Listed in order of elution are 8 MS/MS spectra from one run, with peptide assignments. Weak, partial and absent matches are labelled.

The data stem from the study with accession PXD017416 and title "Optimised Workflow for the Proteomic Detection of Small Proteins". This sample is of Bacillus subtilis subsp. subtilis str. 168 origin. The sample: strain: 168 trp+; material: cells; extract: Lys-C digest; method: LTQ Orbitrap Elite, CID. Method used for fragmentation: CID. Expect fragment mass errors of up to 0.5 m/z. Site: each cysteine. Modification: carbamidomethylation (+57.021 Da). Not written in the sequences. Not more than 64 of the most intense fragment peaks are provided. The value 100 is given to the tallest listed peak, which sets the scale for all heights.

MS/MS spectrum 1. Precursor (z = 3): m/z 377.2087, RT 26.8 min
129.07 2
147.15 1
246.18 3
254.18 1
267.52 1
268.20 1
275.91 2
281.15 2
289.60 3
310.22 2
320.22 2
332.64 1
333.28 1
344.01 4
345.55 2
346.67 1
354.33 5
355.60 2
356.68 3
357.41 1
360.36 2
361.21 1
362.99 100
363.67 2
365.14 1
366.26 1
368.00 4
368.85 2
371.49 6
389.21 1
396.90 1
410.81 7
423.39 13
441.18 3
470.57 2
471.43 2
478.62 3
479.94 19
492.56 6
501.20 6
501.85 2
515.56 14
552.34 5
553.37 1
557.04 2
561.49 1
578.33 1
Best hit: [Carbamyl]-GAIRHEIYK
Conf.: highly likely, 85%
Calculated mass: 1128.6040 Da
Precursor mass error: +0.2 ppm
Explained intensity: 31%
Residues whose order the peaks leave open: I3-R4
What each peak is:
129.07 2 ?
147.15 1 ?
246.18 3 ?
254.18 1 ?
267.52 1 ?
268.20 1 ?
275.91 2 ?
281.15 2 ?
289.60 3 b5 2+
310.22 2 y2
320.22 2 ?
332.64 1 ?
333.28 1 ?
344.01 4 ?
345.55 2 ?
346.67 1 ?
354.33 5 b6 2+
355.60 2 ?
356.68 3 ?
357.41 1 ?
360.36 2 ?
361.21 1 ?
362.99 100 ?
363.67 2 ?
365.14 1 ?
366.26 1 ?
368.00 4 ?
368.85 2 ?
371.49 6 ?
389.21 1 ?
396.90 1 ?
410.81 7 b7 2+
423.39 13 y3 or y6 2+
441.18 3 b4
470.57 2 ?
471.43 2 ?
478.62 3 ?
479.94 19 y7 2+
492.56 6 b8 2+
501.20 6 ?
501.85 2 ?
515.56 14 y8 2+
552.34 5 y4
553.37 1 y4 isotope
557.04 2 ?
561.49 1 ?
578.33 1 ?

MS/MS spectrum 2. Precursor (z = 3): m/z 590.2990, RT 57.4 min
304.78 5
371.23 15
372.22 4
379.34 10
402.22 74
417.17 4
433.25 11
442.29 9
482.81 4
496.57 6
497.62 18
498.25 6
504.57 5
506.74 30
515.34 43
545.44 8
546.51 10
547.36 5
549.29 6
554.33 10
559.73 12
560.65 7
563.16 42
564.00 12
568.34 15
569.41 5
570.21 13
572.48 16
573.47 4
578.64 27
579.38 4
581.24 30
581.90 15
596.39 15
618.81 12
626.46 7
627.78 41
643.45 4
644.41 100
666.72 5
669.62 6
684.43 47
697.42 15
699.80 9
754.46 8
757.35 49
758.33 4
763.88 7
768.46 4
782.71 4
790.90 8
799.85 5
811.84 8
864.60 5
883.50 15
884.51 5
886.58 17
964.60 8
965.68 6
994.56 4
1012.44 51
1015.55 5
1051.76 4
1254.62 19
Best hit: [Carbamyl]-GRNPQTGEEIEIPASK
Conf.: more likely than not, 75%
What each peak is:
304.78 5 ?
371.23 15 b3
372.22 4 b3 isotope
379.34 10 y7 2+
402.22 74 y4
417.17 4 ?
433.25 11 b8-H2O 2+
442.29 9 b8 2+
482.81 4 ?
496.57 6 ?
497.62 18 ?
498.25 6 ?
504.57 5 ?
506.74 30 b9 2+
515.34 43 y5
545.44 8 ?
546.51 10 ?
547.36 5 ?
549.29 6 ?
554.33 10 b10-H2O 2+
559.73 12 ?
560.65 7 ?
563.16 42 b10 2+
564.00 12 ?
568.34 15 a5
569.41 5 ?
570.21 13 ?
572.48 16 ?
573.47 4 ?
578.64 27 ?
579.38 4 ?
581.24 30 ?
581.90 15 ?
596.39 15 b5
618.81 12 b11-H2O 2+
626.46 7 y6-H2O
627.78 41 b11 2+
643.45 4 ?
644.41 100 y6
666.72 5 ?
669.62 6 ?
684.43 47 b12 2+
697.42 15 b6
699.80 9 y13 2+
754.46 8 b7
757.35 49 y7 or y14 2+
758.33 4 ?
763.88 7 ?
768.46 4 b14 2+
782.71 4 ?
790.90 8 ?
799.85 5 ?
811.84 8 b15 2+
864.60 5 ?
883.50 15 b8
884.51 5 b8 isotope
886.58 17 y8
964.60 8 ?
965.68 6 ?
994.56 4 b9-H2O
1012.44 51 b9
1015.55 5 y9
1051.76 4 ?
1254.62 19 b11

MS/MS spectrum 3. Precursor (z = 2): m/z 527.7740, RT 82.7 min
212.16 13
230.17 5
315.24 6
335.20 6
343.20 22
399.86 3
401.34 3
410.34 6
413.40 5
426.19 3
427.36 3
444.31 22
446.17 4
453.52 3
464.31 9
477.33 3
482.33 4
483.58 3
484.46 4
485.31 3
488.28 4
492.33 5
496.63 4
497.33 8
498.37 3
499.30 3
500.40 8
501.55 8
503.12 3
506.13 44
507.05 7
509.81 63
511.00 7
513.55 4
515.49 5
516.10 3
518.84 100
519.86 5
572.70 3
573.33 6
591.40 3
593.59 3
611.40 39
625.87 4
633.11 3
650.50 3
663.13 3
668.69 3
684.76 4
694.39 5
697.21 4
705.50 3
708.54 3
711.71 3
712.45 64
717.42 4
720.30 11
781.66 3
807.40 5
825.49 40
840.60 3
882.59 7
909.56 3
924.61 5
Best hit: [Carbamyl]-SVITFESTK
Conf.: highly likely, 85%
Calculated mass: 1053.5342 Da
Precursor mass error: -0.8 ppm
Explained intensity: 55%
Residues whose order the peaks leave open: T8-K9
What each peak is:
212.16 13 b2-H2O
230.17 5 ?
315.24 6 a3
335.20 6 y3
343.20 22 b3
399.86 3 ?
401.34 3 ?
410.34 6 ?
413.40 5 ?
426.19 3 b4-H2O
427.36 3 ?
444.31 22 b4
446.17 4 ?
453.52 3 ?
464.31 9 y4
477.33 3 ?
482.33 4 ?
483.58 3 ?
484.46 4 ?
485.31 3 ?
488.28 4 ?
492.33 5 ?
496.63 4 ?
497.33 8 ?
498.37 3 ?
499.30 3 ?
500.40 8 ?
501.55 8 ?
503.12 3 ?
506.13 44 ?
507.05 7 ?
509.81 63 ?
511.00 7 ?
513.55 4 ?
515.49 5 ?
516.10 3 ?
518.84 100 p-H2O 2+
519.86 5 ?
572.70 3 ?
573.33 6 b5-H2O
591.40 3 b5
593.59 3 ?
611.40 39 y5
625.87 4 ?
633.11 3 ?
650.50 3 ?
663.13 3 ?
668.69 3 ?
684.76 4 ?
694.39 5 y6-H2O
697.21 4 ?
705.50 3 ?
708.54 3 ?
711.71 3 ?
712.45 64 y6
717.42 4 ?
720.30 11 b6
781.66 3 ?
807.40 5 b7
825.49 40 y7
840.60 3 ?
882.59 7 ?
909.56 3 ?
924.61 5 y8

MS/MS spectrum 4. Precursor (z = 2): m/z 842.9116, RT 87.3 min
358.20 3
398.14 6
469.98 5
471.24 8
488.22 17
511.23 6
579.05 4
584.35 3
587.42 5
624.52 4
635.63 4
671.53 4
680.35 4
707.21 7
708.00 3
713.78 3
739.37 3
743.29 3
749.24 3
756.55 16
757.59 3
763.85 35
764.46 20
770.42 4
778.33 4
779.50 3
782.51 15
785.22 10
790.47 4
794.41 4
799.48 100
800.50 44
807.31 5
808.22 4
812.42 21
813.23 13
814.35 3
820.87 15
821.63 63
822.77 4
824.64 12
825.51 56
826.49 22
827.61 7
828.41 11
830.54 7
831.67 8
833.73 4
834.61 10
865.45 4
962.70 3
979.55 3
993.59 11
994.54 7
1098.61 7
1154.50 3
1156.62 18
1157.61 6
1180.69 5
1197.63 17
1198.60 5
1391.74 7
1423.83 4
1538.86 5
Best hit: [Carbamyl]-DLGSIYYSRVPEDK
Conf.: highly likely, 85%
Calculated mass: 1683.8104 Da
Precursor mass error: -1.0 ppm
Explained intensity: 29%
Residues whose order the peaks leave open: L2-I5, P11-E12
What each peak is:
358.20 3 ?
398.14 6 b4-H2O
469.98 5 ?
471.24 8 y4-NH3
488.22 17 y4
511.23 6 b5-H2O
579.05 4 y9 2+
584.35 3 ?
587.42 5 y5
624.52 4 ?
635.63 4 ?
671.53 4 ?
680.35 4 ?
707.21 7 ?
708.00 3 ?
713.78 3 ?
739.37 3 ?
743.29 3 y6
749.24 3 ?
756.55 16 ?
757.59 3 ?
763.85 35 y13 2+
764.46 20 ?
770.42 4 ?
778.33 4 ?
779.50 3 ?
782.51 15 ?
785.22 10 ?
790.47 4 ?
794.41 4 ?
799.48 100 ?
800.50 44 ?
807.31 5 ?
808.22 4 ?
812.42 21 y7-H2O
813.23 13 y7-H2O isotope
814.35 3 ?
820.87 15 ?
821.63 63 ?
822.77 4 ?
824.64 12 ?
825.51 56 ?
826.49 22 ?
827.61 7 ?
828.41 11 ?
830.54 7 y7
831.67 8 ?
833.73 4 ?
834.61 10 ?
865.45 4 ?
962.70 3 ?
979.55 3 ?
993.59 11 y8
994.54 7 y8 isotope
1098.61 7 b9
1154.50 3 ?
1156.62 18 y9
1157.61 6 y9 isotope
1180.69 5 b10-NH3
1197.63 17 b10
1198.60 5 b10 isotope
1391.74 7 ?
1423.83 4 b12
1538.86 5 b13

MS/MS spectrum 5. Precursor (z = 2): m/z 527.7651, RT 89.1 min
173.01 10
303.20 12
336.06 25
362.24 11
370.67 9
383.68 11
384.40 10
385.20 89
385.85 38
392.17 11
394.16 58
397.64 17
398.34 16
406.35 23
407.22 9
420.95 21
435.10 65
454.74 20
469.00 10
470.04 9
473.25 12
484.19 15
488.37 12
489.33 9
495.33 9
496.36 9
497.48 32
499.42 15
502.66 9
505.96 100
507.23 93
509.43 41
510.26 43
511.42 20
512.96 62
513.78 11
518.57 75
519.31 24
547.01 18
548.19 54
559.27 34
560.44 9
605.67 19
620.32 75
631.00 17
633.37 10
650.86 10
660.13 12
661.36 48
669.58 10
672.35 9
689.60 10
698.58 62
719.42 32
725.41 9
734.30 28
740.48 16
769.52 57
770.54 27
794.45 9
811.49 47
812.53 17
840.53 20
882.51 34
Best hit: [Carbamyl]-EYVILCSK
Conf.: highly likely, 90%
Calculated mass: 1053.5165 Da
Precursor mass error: -0.8 ppm
Explained intensity: 33%
Residues whose order the peaks leave open: C6-K8
What each peak is:
173.01 10 b1
303.20 12 ?
336.06 25 b2
362.24 11 ?
370.67 9 ?
383.68 11 ?
384.40 10 ?
385.20 89 ?
385.85 38 ?
392.17 11 ?
394.16 58 y3
397.64 17 ?
398.34 16 ?
406.35 23 ?
407.22 9 ?
420.95 21 ?
435.10 65 b3
454.74 20 ?
469.00 10 ?
470.04 9 ?
473.25 12 ?
484.19 15 ?
488.37 12 ?
489.33 9 ?
495.33 9 ?
496.36 9 ?
497.48 32 ?
499.42 15 ?
502.66 9 ?
505.96 100 ?
507.23 93 y4
509.43 41 ?
510.26 43 ?
511.42 20 ?
512.96 62 ?
513.78 11 ?
518.57 75 p-H2O 2+
519.31 24 ?
547.01 18 ?
548.19 54 b4
559.27 34 ?
560.44 9 ?
605.67 19 ?
620.32 75 y5
631.00 17 ?
633.37 10 a5
650.86 10 ?
660.13 12 ?
661.36 48 b5
669.58 10 ?
672.35 9 ?
689.60 10 ?
698.58 62 ?
719.42 32 y6
725.41 9 ?
734.30 28 ?
740.48 16 ?
769.52 57 ?
770.54 27 ?
794.45 9 ?
811.49 47 ?
812.53 17 ?
840.53 20 ?
882.51 34 y7

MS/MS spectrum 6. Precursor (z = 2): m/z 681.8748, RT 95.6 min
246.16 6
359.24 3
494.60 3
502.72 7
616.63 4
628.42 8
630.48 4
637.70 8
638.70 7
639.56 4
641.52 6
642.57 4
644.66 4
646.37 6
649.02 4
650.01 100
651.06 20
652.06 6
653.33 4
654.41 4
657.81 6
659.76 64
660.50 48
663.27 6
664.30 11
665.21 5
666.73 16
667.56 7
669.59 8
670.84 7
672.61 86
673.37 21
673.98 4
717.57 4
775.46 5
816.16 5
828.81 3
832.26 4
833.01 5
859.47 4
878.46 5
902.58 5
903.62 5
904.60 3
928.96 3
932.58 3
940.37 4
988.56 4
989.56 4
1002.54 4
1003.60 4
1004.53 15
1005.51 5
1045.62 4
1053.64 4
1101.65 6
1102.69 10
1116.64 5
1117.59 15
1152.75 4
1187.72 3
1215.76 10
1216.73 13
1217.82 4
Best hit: [Carbamyl]-IM[Oxidation]RSVTQEIVK
Conf.: more likely than not, 70%
What each peak is:
246.16 6 y2
359.24 3 ?
494.60 3 ?
502.72 7 ?
616.63 4 ?
628.42 8 b5-H2O
630.48 4 ?
637.70 8 ?
638.70 7 ?
639.56 4 ?
641.52 6 ?
642.57 4 ?
644.66 4 ?
646.37 6 b5
649.02 4 ?
650.01 100 ?
651.06 20 ?
652.06 6 ?
653.33 4 ?
654.41 4 ?
657.81 6 ?
659.76 64 ?
660.50 48 ?
663.27 6 ?
664.30 11 ?
665.21 5 ?
666.73 16 ?
667.56 7 ?
669.59 8 ?
670.84 7 ?
672.61 86 p-H2O 2+
673.37 21 ?
673.98 4 ?
717.57 4 y6
775.46 5 ?
816.16 5 ?
828.81 3 ?
832.26 4 ?
833.01 5 ?
859.47 4 ?
878.46 5 ?
902.58 5 ?
903.62 5 ?
904.60 3 ?
928.96 3 ?
932.58 3 ?
940.37 4 ?
988.56 4 ?
989.56 4 ?
1002.54 4 ?
1003.60 4 ?
1004.53 15 b8
1005.51 5 b8 isotope
1045.62 4 ?
1053.64 4 ?
1101.65 6 ?
1102.69 10 ?
1116.64 5 ?
1117.59 15 b9
1152.75 4 ?
1187.72 3 ?
1215.76 10 ?
1216.73 13 b10
1217.82 4 b10 isotope

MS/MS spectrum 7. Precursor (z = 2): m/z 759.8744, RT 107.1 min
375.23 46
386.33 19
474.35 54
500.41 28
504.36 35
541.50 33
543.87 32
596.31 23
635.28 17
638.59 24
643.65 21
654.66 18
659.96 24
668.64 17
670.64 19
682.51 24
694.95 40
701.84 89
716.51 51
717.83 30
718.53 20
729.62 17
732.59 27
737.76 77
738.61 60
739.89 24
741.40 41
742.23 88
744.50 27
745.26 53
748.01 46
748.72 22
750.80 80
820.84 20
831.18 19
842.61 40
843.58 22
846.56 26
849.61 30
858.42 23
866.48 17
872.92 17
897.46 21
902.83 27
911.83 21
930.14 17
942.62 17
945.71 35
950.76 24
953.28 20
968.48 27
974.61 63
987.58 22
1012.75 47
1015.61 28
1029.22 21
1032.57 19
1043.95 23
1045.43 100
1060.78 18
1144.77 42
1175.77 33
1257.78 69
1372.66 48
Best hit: [Carbamyl]-SLMVAQNDIEIDK
Conf.: more likely than not, 80%
What each peak is:
375.23 46 y3 or b3
386.33 19 ?
474.35 54 b4
500.41 28 ?
504.36 35 y4
541.50 33 ?
543.87 32 ?
596.31 23 ?
635.28 17 ?
638.59 24 y11 2+
643.65 21 ?
654.66 18 ?
659.96 24 ?
668.64 17 ?
670.64 19 ?
682.51 24 ?
694.95 40 y12 2+
701.84 89 ?
716.51 51 ?
717.83 30 ?
718.53 20 ?
729.62 17 ?
732.59 27 y6
737.76 77 ?
738.61 60 ?
739.89 24 ?
741.40 41 ?
742.23 88 ?
744.50 27 ?
745.26 53 ?
748.01 46 ?
748.72 22 ?
750.80 80 p-H2O 2+
820.84 20 ?
831.18 19 ?
842.61 40 ?
843.58 22 ?
846.56 26 y7
849.61 30 ?
858.42 23 ?
866.48 17 ?
872.92 17 ?
897.46 21 ?
902.83 27 ?
911.83 21 ?
930.14 17 ?
942.62 17 ?
945.71 35 ?
950.76 24 ?
953.28 20 ?
968.48 27 ?
974.61 63 y8
987.58 22 ?
1012.75 47 ?
1015.61 28 b9
1029.22 21 ?
1032.57 19 ?
1043.95 23 ?
1045.43 100 y9
1060.78 18 ?
1144.77 42 y10
1175.77 33 ?
1257.78 69 b11
1372.66 48 b12

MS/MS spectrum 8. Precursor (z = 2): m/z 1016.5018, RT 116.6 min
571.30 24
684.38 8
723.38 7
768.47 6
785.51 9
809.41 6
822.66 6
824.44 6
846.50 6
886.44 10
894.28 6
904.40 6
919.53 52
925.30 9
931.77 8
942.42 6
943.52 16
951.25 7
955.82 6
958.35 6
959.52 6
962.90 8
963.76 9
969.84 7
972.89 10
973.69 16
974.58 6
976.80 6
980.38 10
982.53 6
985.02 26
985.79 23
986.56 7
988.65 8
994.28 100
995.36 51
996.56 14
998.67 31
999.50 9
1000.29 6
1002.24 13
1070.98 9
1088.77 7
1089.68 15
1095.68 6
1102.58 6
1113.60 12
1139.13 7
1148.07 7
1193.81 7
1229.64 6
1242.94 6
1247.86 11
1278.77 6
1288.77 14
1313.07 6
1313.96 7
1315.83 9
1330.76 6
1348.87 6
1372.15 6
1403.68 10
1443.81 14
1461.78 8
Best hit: [Carbamyl]-TQANILTGTGLPVSNDEMK
Conf.: about even, 40%
What each peak is:
571.30 24 b5
684.38 8 b6
723.38 7 y6
768.47 6 b7-NH3
785.51 9 b7
809.41 6 ?
822.66 6 ?
824.44 6 b8-H2O
846.50 6 ?
886.44 10 ?
894.28 6 ?
904.40 6 ?
919.53 52 y8
925.30 9 ?
931.77 8 ?
942.42 6 ?
943.52 16 b9
951.25 7 ?
955.82 6 ?
958.35 6 ?
959.52 6 ?
962.90 8 ?
963.76 9 ?
969.84 7 ?
972.89 10 ?
973.69 16 ?
974.58 6 ?
976.80 6 ?
980.38 10 ?
982.53 6 b10-H2O
985.02 26 ?
985.79 23 ?
986.56 7 ?
988.65 8 ?
994.28 100 ?
995.36 51 ?
996.56 14 ?
998.67 31 ?
999.50 9 ?
1000.29 6 ?
1002.24 13 ?
1070.98 9 ?
1088.77 7 ?
1089.68 15 y10
1095.68 6 b11-H2O
1102.58 6 ?
1113.60 12 b11
1139.13 7 ?
1148.07 7 ?
1193.81 7 b12-NH3
1229.64 6 y12-H2O
1242.94 6 ?
1247.86 11 y12
1278.77 6 ?
1288.77 14 ?
1313.07 6 ?
1313.96 7 ?
1315.83 9 ?
1330.76 6 y13-H2O
1348.87 6 y13
1372.15 6 ?
1403.68 10 ?
1443.81 14 y14-H2O
1461.78 8 y14